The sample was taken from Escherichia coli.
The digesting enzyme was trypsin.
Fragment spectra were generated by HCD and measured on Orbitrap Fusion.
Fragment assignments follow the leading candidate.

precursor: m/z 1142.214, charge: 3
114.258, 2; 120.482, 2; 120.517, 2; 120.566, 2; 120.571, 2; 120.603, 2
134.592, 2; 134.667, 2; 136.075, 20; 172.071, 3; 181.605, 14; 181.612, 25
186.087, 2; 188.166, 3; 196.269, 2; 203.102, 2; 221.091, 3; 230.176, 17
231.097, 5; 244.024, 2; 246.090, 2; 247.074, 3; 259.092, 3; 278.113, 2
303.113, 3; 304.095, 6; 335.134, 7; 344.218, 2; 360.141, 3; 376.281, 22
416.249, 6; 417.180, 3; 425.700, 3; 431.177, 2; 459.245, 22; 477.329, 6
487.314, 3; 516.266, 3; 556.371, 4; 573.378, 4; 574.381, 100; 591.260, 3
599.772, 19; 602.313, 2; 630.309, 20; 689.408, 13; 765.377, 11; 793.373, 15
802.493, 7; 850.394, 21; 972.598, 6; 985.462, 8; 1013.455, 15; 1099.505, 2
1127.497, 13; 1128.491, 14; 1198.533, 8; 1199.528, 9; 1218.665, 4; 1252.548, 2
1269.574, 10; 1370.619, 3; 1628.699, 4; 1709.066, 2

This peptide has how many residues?
It contains 28 residues.

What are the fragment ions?
* 136.08 = immonium Y
* 172.07 = internal-GN
* 186.09 = internal-NA
* 203.10 = internal-TE-CO
* 221.09 = internal-YG
* 231.10 = internal-TE
* 246.09 = internal-NM
* 247.07 = internal-DM
* 259.09 = internal-EE
* 278.11 = internal-NY
* 303.11 = internal-GNM
* 335.13 = internal-GNY
* 344.22 = b2
* 360.14 = internal-TEE
* 376.28 = y1
* 417.18 = internal-IDMG
* 431.18 = internal-ATEE
* 459.25 = b3
* 477.33 = y2
* 516.27 = b4
* 556.37 = y3-H2O
* 574.38 = y3
* 602.31 = a5
* 630.31 = b5
* 689.41 = y4
* 765.38 = a6
* 793.37 = b6
* 802.49 = y5
* 850.39 = b7
* 972.60 = y7
* 985.46 = a8
* 1013.46 = b8
* 1099.51 = a9
* 1127.50 = b9
* 1128.49 = b9 isotope
* 1198.53 = b10
* 1199.53 = b10 isotope
* 1218.67 = y9
* 1252.55 = b11-NH3
* 1269.57 = b11
* 1370.62 = b12
* 1628.70 = b14

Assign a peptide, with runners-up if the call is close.
[TMT6plex]-GGDGNYGYNAATEEYGNMIDMGILDPTK[TMT6plex] [99%]

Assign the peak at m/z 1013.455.
m/z 1013.455 represents b8, namely the first 8 residues (GGDGNYGY), charge 1+.

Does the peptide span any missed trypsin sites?
None were missed.